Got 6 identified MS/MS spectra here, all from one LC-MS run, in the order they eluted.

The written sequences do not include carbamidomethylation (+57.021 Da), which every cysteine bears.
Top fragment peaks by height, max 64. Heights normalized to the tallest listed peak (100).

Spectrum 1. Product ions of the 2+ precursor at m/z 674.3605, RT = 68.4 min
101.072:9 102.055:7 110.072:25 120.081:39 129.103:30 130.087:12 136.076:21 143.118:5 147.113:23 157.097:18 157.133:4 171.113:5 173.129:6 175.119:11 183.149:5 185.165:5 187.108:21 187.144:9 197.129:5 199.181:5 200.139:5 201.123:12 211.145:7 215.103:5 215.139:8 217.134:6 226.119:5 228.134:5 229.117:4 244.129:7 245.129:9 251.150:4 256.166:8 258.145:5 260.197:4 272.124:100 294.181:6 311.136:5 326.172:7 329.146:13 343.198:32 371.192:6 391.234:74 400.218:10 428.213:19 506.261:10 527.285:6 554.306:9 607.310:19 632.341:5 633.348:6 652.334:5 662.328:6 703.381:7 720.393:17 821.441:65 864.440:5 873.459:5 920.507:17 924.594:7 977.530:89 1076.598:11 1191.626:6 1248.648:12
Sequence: VGDVGVTITDPFK (firm, 99%)
Intensity explained: 78%
Cleavages seen: 12 of 12
Source protein: Destrin (DSTN, P60981)
Explained peaks: 147.113 y1, 294.181 y2, 391.234 y3, 506.261 y4, 607.310 y5, 720.393 y6, 821.441 y7, 920.507 y8, 977.530 y9, 1076.598 y10, 1191.626 y11, 1248.648 y12, 157.097 b2, 272.124 b3, 371.192 b4, 428.213 b5, 527.285 b6, 130.087 y1-NH3, 129.103 a2, 244.129 a3, 343.198 a4, 400.218 a5, 173.129 int. VT-CO, 187.108 int. DV-CO, 187.144 int. TI-CO, 197.129 int. TI-H2O, 201.123 int. VT, 215.103 int. DV, 215.139 int. TI, 217.134 int. PF-CO, 245.129 int. PF, 256.166 int. VGV, 258.145 int. GVT, 329.146 int. GDVG, 120.081 F immonium

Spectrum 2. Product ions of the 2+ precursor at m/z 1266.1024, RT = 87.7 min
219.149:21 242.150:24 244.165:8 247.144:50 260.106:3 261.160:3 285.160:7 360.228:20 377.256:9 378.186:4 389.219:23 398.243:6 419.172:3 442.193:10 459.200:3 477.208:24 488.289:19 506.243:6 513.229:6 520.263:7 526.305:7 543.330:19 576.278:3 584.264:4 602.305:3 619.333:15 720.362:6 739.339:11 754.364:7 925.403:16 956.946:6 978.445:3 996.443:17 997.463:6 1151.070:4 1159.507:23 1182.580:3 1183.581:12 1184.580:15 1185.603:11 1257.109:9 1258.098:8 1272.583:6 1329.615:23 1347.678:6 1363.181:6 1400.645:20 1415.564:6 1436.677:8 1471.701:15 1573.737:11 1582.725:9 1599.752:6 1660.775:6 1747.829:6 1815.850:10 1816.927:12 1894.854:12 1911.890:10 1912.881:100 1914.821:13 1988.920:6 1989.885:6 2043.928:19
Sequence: VFLQMPSEQAAGLYAGQ[Deamidated]YVHSSF (firm, 99%)
Intensity explained: 73%
Cleavages seen: 17 of 22
Source protein: Collagen alpha-1(VIII) chain (COL8A1, P27658)
Explained peaks: 477.208 y4, 576.278 y5, 739.339 y6, 925.403 y8, 996.443 y9, 1159.507 y10, 1272.583 y11, 1329.615 y12, 1400.645 y13, 1471.701 y14, 1599.752 y15, 1815.850 y17, 1912.881 y18, 956.946 y18^2, 2043.928 y19, 247.144 b2, 360.228 b3, 488.289 b4, 619.333 b5, 1183.581 b22^2, 459.200 y4-H2O, 978.445 y9-H2O, 1582.725 y15-NH3, 1894.854 y18-H2O, 602.305 b5-NH3, 1184.580 b11-H2O, 219.149 a2, 1257.109 precursor-H2O^2, 242.150 int. LQ, 260.106 int. QM, 261.160 int. FL, 389.219 int. FLQ, 442.193 int. PSEQ, 513.229 int. PSEQA, 520.263 int. FLQM

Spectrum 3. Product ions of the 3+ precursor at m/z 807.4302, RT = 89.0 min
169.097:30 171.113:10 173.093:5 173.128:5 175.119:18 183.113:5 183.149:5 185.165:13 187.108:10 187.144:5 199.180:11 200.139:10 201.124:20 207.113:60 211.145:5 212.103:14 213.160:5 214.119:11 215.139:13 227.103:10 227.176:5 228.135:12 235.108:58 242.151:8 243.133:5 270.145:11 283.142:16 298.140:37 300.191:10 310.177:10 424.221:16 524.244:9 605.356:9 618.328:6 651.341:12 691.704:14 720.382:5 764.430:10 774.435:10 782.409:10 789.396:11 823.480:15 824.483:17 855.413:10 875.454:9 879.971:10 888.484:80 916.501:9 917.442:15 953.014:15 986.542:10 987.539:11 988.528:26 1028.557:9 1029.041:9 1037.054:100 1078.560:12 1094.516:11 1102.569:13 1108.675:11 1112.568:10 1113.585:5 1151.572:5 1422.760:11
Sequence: SFIPAEPMGGRPFGLVINLNYK (good, 90%)
Intensity explained: 59%
Cleavages seen: 10 of 21
Source protein: Translocon-associated protein subunit alpha (SSR1, P43307)
Explained peaks: 310.177 y2, 424.221 y3, 651.341 y5, 764.430 y6, 774.435 y14^2, 888.484 y16^2, 953.014 y17^2, 988.528 y18^2, 1037.054 y19^2, 691.704 y19^3, 235.108 b2, 879.971 y16-NH3^2, 855.413 b8-H2O, 207.113 a2, 169.097 int. PA, 171.113 int. GL, 183.149 int. IP-CO, 185.165 int. LV-CO, 200.139 int. IN-CO, 211.145 int. IP, 213.160 int. LV, 227.103 int. EP, 228.135 int. IN, 298.140 int. PAE

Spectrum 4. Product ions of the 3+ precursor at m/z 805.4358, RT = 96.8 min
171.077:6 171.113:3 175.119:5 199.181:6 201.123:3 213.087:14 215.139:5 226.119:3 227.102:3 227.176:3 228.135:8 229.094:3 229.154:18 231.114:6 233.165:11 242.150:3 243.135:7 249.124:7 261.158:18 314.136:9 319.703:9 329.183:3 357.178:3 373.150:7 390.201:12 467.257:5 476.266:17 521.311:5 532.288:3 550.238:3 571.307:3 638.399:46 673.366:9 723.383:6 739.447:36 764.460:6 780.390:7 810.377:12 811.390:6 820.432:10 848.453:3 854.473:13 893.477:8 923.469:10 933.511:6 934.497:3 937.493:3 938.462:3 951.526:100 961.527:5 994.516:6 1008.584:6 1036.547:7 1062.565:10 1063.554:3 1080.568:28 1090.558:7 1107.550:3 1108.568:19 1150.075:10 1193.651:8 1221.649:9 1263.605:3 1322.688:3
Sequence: FLEVQYLTGGLIEPDTPGRVPL (firm, 99%)
Intensity explained: 74%
Cleavages seen: 13 of 21
Source protein: Plectin (PLEC, Q15149)
Explained peaks: 229.154 y2, 638.399 y6, 319.703 y6^2, 739.447 y7, 854.473 y8, 951.526 y9, 476.266 y9^2, 1080.568 y10, 1193.651 y11, 261.158 b2, 390.201 b3, 780.390 b6, 893.477 b7, 994.516 b8, 1108.568 b10, 1221.649 b11, 933.511 y9-H2O, 934.497 y9-NH3, 467.257 y9-H2O^2, 1062.565 y10-H2O, 1090.558 b10-H2O, 233.165 a2, 171.113 int. GL, 199.181 int. LI-CO, 213.087 int. PD, 215.139 int. LT, 227.102 int. EP, 227.176 int. LI, 228.135 int. VQ, 243.135 int. LE, 314.136 int. PDT, 329.183 int. LTGG, 357.178 int. EVQ

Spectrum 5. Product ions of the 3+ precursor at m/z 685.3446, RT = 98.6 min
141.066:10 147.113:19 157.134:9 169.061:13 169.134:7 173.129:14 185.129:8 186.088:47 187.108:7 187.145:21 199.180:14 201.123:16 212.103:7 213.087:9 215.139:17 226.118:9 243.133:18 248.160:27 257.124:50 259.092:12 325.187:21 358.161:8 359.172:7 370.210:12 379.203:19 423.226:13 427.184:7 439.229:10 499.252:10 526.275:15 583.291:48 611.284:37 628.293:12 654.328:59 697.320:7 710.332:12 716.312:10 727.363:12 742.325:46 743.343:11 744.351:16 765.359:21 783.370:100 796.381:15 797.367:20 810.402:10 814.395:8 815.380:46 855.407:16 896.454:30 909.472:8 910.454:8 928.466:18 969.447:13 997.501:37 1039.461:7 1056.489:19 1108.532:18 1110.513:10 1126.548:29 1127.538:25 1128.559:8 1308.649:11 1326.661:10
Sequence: ANALEEVSIETIEAGFMTK isolated at M+1 (good, 90%)
Intensity explained: 66%
Cleavages seen: 17 of 18
Source protein: Isocitrate dehydrogenase [NADP] cytoplasmic (IDH1, O75874)
Explained peaks: 147.113 y1, 248.160 y2, 379.203 y3, 526.275 y4, 583.291 y5, 654.328 y6, 783.370 y7, 896.454 y8, 997.501 y9, 1126.548 y10, 1326.661 y12, 186.088 b2, 257.124 b3, 370.210 b4, 499.252 b5, 628.293 b6, 727.363 b7, 814.395 b8, 765.359 y7-H2O, 1108.532 y10-H2O, 1308.649 y12-H2O, 169.061 b2-NH3, 710.332 b7-NH3, 796.381 b8-H2O, 797.367 b8-NH3, 909.472 b9-H2O, 910.454 b9-NH3, 157.134 int. AL-CO, 173.129 int. SI-CO, 185.129 int. AL, 187.108 int. VS, 187.145 int. TI-CO, 201.123 int. SI, 215.139 int. TI, 243.133 int. LE, 259.092 int. EE, 358.161 int. EEV

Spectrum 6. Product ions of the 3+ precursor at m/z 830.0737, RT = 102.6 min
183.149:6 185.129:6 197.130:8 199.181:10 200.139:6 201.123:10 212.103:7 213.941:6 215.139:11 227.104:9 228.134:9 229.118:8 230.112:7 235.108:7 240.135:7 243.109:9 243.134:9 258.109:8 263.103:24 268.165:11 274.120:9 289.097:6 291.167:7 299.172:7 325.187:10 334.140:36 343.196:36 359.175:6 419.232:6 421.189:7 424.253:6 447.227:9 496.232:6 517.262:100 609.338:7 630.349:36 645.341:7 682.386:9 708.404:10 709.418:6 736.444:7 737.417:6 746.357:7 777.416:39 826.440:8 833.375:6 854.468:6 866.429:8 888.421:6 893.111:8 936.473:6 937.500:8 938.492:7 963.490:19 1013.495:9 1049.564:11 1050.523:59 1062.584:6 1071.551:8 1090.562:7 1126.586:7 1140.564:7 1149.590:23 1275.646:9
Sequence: FDAIFTQLNCQVSWFLPEGSK isolated at M+1 (good, 90%)
Intensity explained: 62%
Cleavages seen: 11 of 20
Source protein: Nicotinate-nucleotide pyrophosphorylase [carboxylating] (QPRT, Q15274)
Explained peaks: 291.167 y3, 517.262 y5, 630.349 y6, 777.416 y7, 963.490 y8, 1149.590 y10, 263.103 b2, 334.140 b3, 447.227 b4, 936.473 b8, 1050.523 b9, 888.421 y15-NH3^2, 235.108 a2, 419.232 a4, 185.129 int. AI, 200.139 int. LN-CO, 212.103 int. TQ-H2O, 227.104 int. PE, 228.134 int. LN, 230.112 int. TQ, 274.120 int. SW, 289.097 int. CQ, 325.187 int. TQL-H2O, 343.196 int. TQL, 421.189 int. SWF

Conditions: Sample organism: Homo sapiens. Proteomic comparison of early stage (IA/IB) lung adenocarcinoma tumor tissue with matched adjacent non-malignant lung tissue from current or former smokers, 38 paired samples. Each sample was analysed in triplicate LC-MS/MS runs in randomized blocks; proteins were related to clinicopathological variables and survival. Experimental condition: material: lung tissue; clinical group: lung adenocarcinoma tumor; method: nanoLC-MS/MS, Q Exactive Plus, data-dependent, label-free. Fragmentation was carried out by HCD.